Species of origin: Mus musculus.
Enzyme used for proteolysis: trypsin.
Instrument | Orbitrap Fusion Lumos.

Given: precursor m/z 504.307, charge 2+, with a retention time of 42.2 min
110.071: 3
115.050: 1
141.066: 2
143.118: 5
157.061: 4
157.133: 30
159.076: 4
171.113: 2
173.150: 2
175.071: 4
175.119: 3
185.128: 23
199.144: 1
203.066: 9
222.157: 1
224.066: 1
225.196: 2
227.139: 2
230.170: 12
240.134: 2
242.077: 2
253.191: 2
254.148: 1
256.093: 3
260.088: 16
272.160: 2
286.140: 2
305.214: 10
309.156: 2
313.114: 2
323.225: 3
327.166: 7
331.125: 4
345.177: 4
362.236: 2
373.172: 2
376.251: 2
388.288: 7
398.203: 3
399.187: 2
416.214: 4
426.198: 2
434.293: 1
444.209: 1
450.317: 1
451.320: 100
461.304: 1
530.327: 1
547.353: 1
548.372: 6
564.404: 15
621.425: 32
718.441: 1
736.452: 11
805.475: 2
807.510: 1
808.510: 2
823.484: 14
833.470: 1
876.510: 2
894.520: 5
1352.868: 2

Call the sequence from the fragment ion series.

Taking the precursor at m/z 504.307 with its charge of 2+, we get a neutral mass of 1006.599 Da.

Starting from water plus a proton (19.018), the y series reads from the C-terminus:
y1 451.320: +432.302 = K(+304.21)
y2 564.404: +113.084 = L/I
y3 621.425: +57.021 = G
y4 736.452: +115.027 = D
y5 823.484: +87.032 = S
y6 894.520: +71.036 = A
Remainder from the last y ion to MH+: 113.09 = L/I

b ions in order from the N-terminus, measured from a proton (1.007):
b2 185.128: +184.121 = a mass that would fit A + L/I
b3 272.160: +87.032 = S
b5 444.209: +172.049 = a mass that would fit D + G
From the last b ion to the whole peptide (MH+ - H2O): 545.39 = a mass that would fit K(+304.21) + L/I

matched_peptide = IASDGLK(tmtpro); calculated_mass = 1006.598 Da. Caveat: nothing in these steps tells L from I.

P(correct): 99%
Annotated peaks: [(141.066, "int(AS-H2O)"), (143.118, "int(GL-CO)"), (157.133, "a2"), (159.076, "int(AS)"), (171.113, "int(GL)"), (175.071, "int(SD-CO)"), (185.128, "b2"), (203.066, "int(SD)"), (242.077, "int(SDG-H2O)"), (254.148, "b3-H2O"), (260.088, "int(SDG)"), (272.160, "b3"), (286.140, "int(DGL)"), (305.214, "tag ion"), (331.125, "int(ASDG)"), (373.172, "int(SDGL)"), (416.214, "a5"), (426.198, "b5-H2O"), (434.293, "y1-NH3"), (444.209, "b5"), (451.320, "y1"), (564.404, "y2"), (621.425, "y3"), (718.441, "y4-H2O"), (736.452, "y4"), (805.475, "y5-H2O"), (823.484, "y5"), (876.510, "y6-H2O"), (894.520, "y6")]